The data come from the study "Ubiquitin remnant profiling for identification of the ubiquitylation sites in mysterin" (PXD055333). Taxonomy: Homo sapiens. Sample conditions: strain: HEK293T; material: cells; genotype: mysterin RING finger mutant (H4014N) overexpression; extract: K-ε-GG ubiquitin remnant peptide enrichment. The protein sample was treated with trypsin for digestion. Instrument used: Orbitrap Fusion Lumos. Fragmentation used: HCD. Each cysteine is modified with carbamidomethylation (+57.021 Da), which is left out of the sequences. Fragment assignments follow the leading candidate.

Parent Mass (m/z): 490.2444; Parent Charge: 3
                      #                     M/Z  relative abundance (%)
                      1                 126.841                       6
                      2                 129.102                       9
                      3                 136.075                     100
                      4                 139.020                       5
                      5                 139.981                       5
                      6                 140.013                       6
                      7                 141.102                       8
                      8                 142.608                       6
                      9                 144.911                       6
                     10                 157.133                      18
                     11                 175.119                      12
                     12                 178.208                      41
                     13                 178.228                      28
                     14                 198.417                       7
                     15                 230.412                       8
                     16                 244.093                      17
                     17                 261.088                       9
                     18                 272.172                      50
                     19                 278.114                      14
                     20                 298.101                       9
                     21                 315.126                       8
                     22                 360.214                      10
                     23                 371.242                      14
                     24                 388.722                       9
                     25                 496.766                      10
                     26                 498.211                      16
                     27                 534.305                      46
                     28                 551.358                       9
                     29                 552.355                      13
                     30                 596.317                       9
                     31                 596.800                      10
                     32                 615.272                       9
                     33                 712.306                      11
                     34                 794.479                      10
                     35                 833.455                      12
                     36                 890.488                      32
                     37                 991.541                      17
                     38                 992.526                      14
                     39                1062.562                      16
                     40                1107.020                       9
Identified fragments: y1 (175.119); y2 (272.172); y3 (371.242); y4 (534.305); y5++ (388.722); y6 (833.455); y7 (890.488); y8 (991.541); y9 (1062.562); y10++ (596.317); b2 (278.114); b2-NH3 (261.088); internal NE (244.093); imm Y (136.075)
Putative peptide: YNEATGGK[GG]YVPR - 99%
PTMs: a diglycine remnant of ubiquitin on K8
Formula: C64H97N19O21
Theoretical neutral mass: 1467.7106 Da
Explained intensity: 55%